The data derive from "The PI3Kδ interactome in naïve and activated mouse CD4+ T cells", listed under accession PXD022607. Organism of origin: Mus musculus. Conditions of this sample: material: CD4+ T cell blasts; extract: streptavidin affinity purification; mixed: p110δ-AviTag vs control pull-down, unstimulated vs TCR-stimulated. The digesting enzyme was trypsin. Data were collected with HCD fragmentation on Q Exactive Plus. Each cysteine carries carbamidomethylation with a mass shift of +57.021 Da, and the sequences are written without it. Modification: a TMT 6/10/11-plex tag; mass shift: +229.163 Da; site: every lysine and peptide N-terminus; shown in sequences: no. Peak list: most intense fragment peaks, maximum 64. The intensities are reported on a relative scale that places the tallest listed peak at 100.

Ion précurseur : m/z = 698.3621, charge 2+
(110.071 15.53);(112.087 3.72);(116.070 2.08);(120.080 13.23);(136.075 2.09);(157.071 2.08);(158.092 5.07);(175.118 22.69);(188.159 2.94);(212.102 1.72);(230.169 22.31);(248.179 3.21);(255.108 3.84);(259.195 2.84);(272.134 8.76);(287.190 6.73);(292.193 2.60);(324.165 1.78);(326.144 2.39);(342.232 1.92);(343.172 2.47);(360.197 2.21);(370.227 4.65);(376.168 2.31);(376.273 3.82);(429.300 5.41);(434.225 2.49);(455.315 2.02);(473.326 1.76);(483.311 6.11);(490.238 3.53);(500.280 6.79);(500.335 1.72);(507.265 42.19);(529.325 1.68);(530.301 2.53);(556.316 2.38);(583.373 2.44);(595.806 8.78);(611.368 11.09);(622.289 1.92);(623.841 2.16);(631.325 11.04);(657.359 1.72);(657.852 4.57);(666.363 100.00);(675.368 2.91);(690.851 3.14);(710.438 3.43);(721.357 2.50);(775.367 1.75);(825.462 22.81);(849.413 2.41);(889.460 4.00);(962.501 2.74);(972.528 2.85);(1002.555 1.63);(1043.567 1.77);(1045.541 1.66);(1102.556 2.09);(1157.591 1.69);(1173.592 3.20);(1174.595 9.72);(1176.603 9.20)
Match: GM[Oxidation]LQVDFANR
Probability correct: 99%
Modifications: oxidation on M2; Formula: C57[13C]4H99N16[15N]O18S; Calculated mass: 1394.7179 Da; Intensity explained: 70%; Backbone bonds with an ion: 8 of 9; Species: Mus musculus
Fragment ions:
  112.087 Imm-R-NH3
  120.080 Imm-F
  158.092 y1-NH3
  175.118 y1
  230.169 tag ion
  259.195 a1
  272.134 y2-NH3
  287.190 b1
  343.172 y3-NH3
  360.197 y3
  370.227 b2-CH4SO
  434.225 b2
  483.311 b3-CH4SO
  490.238 y4-NH3
  507.265 y4
  611.368 b4-CH4SO
  622.289 y5
  657.359 b4-H2O
  666.363 p-CH4SO++
  675.368 b4
  710.438 b5-CH4SO
  721.357 y6
  825.462 b6-CH4SO
  849.413 y7
  889.460 b6
  962.501 y8
  972.528 b7-CH4SO
  1043.567 b8-CH4SO
  1045.541 y9-CH4SO